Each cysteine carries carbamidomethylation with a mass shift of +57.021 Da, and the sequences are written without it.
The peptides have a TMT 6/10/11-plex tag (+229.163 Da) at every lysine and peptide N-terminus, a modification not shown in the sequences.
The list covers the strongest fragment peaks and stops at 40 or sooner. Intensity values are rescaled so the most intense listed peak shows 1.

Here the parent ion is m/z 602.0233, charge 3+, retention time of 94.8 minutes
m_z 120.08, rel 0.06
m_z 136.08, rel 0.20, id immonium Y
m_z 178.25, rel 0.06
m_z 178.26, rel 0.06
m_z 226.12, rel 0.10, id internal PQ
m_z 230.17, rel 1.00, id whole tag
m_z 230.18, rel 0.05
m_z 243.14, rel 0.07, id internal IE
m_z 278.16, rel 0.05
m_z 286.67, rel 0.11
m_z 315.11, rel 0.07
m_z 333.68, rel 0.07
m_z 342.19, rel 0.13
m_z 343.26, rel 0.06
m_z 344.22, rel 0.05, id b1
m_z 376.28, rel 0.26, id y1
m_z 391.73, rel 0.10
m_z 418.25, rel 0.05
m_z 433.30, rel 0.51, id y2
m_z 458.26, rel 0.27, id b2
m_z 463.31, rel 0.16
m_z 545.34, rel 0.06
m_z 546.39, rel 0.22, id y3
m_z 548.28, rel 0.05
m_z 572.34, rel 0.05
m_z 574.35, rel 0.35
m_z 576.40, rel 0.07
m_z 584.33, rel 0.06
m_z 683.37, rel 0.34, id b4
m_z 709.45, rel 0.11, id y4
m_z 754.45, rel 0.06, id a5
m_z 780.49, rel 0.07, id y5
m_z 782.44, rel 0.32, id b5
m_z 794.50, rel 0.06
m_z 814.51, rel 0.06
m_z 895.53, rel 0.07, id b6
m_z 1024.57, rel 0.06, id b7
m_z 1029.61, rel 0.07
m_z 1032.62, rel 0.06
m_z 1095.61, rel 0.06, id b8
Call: NNPQVIEAYLGK, high
Mods: only the fixed ones
Error: +10.2 ppm
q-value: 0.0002
From protein: ABC transporter related (Dhaf_4923, B8G0I1)
Precursor neutral mass: 1803.048 Da
Order taken from the database: P3-Q4

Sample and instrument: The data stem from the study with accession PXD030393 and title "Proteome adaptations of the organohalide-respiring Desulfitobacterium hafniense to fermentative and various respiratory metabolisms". The sample comes from Desulfitobacterium hafniense DCB-2. The protein sample was treated with trypsin for digestion. How were the spectra acquired? On Orbitrap Fusion Lumos, using HCD.